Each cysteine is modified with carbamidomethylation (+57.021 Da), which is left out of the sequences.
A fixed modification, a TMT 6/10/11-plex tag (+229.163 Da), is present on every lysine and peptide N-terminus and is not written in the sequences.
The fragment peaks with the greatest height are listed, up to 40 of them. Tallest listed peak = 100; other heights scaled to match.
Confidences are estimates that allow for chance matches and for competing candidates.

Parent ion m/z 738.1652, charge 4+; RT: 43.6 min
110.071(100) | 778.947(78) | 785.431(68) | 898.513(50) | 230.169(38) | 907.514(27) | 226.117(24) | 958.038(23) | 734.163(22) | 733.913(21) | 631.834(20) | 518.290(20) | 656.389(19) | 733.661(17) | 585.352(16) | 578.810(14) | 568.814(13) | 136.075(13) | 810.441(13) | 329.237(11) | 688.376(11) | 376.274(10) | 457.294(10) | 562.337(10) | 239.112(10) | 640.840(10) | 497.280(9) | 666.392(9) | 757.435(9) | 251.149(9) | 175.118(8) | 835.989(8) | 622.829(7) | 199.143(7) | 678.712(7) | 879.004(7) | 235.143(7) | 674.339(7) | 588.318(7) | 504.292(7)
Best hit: VQQAELHTGSLPQIQSTALRGEK
Assignment confidence: 0.99
Modifications: only the fixed ones | Elemental formula: C122[13C]8H219N35[15N]2O40 | Precursor mass error: -4.5 ppm | Bonds covered: 14 of 22 | From protein: Acetyl-CoA carboxylase 1 (Acaca, Q5SWU9) | Position in protein: 825-847 | Taxon: Mus musculus | Measured neutral mass: 2948.632 Da | Residues the ladder does not order: P12-Q13, I14-R20, G21-E22
Interpreted peaks:
| m/z | ion |
|---|---|
| 110.07 | imm. H |
| 226.12 | internal-PQ |
| 230.17 | tag ion |
| 239.11 | internal-HT |
| 251.15 | internal-LH |
| 329.24 | b1 |
| 376.27 | y1 |
| 457.29 | b2 |
| 518.29 | b7^2 |
| 562.34 | y3 |
| 568.81 | b8^2 |
| 585.35 | b3 |
| 588.32 | b9-H2O^2 |
| 631.83 | b10-H2O^2 |
| 640.84 | b10^2 |
| 656.39 | b4 |
| 666.39 | y10^2 |
| 688.38 | b11-H2O^2 |
| 733.66 | prec-H2O^4 |
| 733.91 | prec-NH3^4 |
| 734.16 | prec-NH3^4 M+1 |
| 757.44 | a5 |
| 778.95 | y12^2 |
| 785.43 | b5 |
| 879.00 | y14^2 |
| 898.51 | b6 |
| 907.51 | y15^2 |
| 958.04 | y16^2 |

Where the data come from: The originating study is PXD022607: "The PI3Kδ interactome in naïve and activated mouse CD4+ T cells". The material is from Mus musculus. Sample conditions: material: CD4+ T cell blasts; extract: streptavidin affinity purification; mixed: p110δ-AviTag vs control pull-down, unstimulated vs TCR-stimulated. Enzyme: trypsin. Spectra were recorded on Q Exactive Plus using HCD fragmentation.